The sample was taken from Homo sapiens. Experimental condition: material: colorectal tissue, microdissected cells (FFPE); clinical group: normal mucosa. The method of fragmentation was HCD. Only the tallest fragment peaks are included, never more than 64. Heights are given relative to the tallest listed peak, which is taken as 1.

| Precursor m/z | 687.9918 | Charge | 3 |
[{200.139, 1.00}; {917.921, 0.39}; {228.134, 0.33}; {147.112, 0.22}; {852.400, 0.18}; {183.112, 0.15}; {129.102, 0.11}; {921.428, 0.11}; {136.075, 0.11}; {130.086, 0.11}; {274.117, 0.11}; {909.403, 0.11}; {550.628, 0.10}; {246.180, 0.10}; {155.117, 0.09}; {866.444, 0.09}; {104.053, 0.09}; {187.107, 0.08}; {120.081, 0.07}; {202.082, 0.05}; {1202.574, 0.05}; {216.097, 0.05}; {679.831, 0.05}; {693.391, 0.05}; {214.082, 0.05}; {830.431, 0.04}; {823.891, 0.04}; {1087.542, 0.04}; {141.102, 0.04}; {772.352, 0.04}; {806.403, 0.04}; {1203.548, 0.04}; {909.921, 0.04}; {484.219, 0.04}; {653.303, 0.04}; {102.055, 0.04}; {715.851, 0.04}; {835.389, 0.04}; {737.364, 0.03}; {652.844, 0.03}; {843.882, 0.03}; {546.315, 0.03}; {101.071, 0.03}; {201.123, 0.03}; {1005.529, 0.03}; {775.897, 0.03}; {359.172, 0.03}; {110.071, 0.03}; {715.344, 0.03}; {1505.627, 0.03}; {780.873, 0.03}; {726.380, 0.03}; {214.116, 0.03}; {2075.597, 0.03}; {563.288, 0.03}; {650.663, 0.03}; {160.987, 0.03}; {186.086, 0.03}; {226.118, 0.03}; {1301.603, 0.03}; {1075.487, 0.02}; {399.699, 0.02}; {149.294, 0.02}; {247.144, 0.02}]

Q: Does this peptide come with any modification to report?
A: No, none.

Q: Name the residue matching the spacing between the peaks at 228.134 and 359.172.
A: The gap is 131.038, which matches methionine (M), residue mass 131.040.

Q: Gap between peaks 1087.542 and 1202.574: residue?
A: The spacing comes out at 115.032. That corresponds to aspartate (D), residue mass 115.027.

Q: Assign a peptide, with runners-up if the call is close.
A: NIMGSSNGVDQEHFSNVVK (prob. 0.99)

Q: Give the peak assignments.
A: 101.071 -> Imm-Q; 102.055 -> Imm-E; 104.053 -> Imm-M; 110.071 -> Imm-H; 120.081 -> Imm-F; 129.102 -> y1-H2O; 130.086 -> y1-NH3; 147.112 -> y1; 200.139 -> a2; 202.082 -> internal-SN; 214.116 -> internal-NV; 228.134 -> b2; 246.180 -> y2; 359.172 -> b3; 546.315 -> y5; 679.831 -> y12(2+); 693.391 -> y6; 823.891 -> y15(2+); 843.882 -> y16-NH3(2+); 852.400 -> y16(2+); 909.403 -> y17-NH3(2+); 917.921 -> y17(2+); 1087.542 -> y9; 1202.574 -> y10

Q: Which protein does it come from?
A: Tropomodulin-3 (TMOD3, Q9NYL9), residues 151 to 169.

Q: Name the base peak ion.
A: Identity of m/z 200.139: a2 - the first 2 residues (NI), charge 1+, minus CO.

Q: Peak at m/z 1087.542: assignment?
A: Identity of m/z 1087.542: y9 - the last 9 residues (QEHFSNVVK), charge 1+.